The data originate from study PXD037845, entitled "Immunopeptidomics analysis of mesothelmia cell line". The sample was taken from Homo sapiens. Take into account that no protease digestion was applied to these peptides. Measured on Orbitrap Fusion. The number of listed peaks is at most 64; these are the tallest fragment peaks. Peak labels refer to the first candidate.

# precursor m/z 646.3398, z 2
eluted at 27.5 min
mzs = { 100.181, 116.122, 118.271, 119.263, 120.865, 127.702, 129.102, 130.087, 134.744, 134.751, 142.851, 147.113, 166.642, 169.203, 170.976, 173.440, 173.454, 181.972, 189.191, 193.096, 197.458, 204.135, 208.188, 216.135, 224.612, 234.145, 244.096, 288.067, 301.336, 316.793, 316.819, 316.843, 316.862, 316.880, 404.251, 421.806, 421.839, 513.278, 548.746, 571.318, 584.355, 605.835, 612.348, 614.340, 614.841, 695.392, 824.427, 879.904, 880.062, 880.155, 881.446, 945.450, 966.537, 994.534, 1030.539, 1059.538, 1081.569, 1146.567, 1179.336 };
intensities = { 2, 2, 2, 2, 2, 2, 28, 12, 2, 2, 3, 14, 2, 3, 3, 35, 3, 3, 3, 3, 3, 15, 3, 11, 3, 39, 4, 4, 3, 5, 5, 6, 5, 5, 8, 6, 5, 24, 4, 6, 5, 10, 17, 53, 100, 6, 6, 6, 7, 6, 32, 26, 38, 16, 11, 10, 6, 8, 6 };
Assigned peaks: 147.113 y1+ +K; 234.145 y2+ +S; 404.251 y4+ +GL; 513.278 b4+; 612.348 b5+ +V; 945.450 b8+ +M(ox)EG; 129.102 y1-H2O+; 130.087 y1-NH3+; 216.135 y2-H2O+; 824.427 b7-CH4SO+; 881.446 b8-CH4SO+; 994.534 b9-CH4SO+; 1081.569 b10-CH4SO+; 584.355 a5+; 614.340 prec-CH4SO++
Ranking:
1) RIQDVM(ox)EGLSK (confidence 99%)
Modifications: oxidation on M6 | Calculated monoisotopic mass: 1290.6602 Da | Matched intensity: 45% | Bonds covered: 6 of 10 | Protein's organism: Homo sapiens | Observed mass: 1290.665 Da | Order taken from the database: R1-D4, M6-E7